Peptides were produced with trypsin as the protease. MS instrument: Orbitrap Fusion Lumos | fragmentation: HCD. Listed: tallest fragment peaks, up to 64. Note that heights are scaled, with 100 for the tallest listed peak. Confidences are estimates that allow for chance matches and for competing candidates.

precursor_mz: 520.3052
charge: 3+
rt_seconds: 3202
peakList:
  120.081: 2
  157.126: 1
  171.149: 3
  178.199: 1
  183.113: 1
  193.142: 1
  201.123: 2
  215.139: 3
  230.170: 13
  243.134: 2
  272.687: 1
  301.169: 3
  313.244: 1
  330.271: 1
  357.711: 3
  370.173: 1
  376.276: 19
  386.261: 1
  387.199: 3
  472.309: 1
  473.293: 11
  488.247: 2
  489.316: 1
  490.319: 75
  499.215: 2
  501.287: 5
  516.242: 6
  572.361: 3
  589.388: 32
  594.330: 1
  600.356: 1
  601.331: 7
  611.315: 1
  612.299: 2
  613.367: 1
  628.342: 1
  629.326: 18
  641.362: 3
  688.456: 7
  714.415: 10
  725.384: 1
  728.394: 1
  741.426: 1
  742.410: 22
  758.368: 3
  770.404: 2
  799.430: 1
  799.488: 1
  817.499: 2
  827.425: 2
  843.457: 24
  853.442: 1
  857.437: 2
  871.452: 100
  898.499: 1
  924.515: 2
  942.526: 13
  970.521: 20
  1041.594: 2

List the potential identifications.
TERELLEVVNK[TMT6plex]
Certainty: 0.99
Alternative assignments: n/a

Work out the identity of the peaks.
y1 at 376.28, y2 at 490.32, y3 at 589.39, y4 at 688.46, y5 at 817.50, b3 at 387.20, b4 at 516.24, b5 at 629.33, b6 at 742.41, b7 at 871.45, b8 at 970.52, y2-H2O at 472.31, y2-NH3 at 473.29, y3-NH3 at 572.36, y5-H2O at 799.49, b3-NH3 at 370.17, b4-NH3 at 499.22, b5-H2O at 611.32, b5-NH3 at 612.30, b6-NH3 at 725.38, b7-H2O at 853.44, a4 at 488.25, a5 at 601.33, a6 at 714.42, a7 at 843.46, a8 at 942.53, internal-EL-CO at 215.14, internal-EL at 243.13, whole tag at 230.17

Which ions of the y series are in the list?
y1, y2, y3, y4 and y5.

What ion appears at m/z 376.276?
You are looking at y1 at m/z 376.276, which corresponds to the last residue (K), charge 1+.

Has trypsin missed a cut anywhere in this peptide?
It contains 1, located after R3.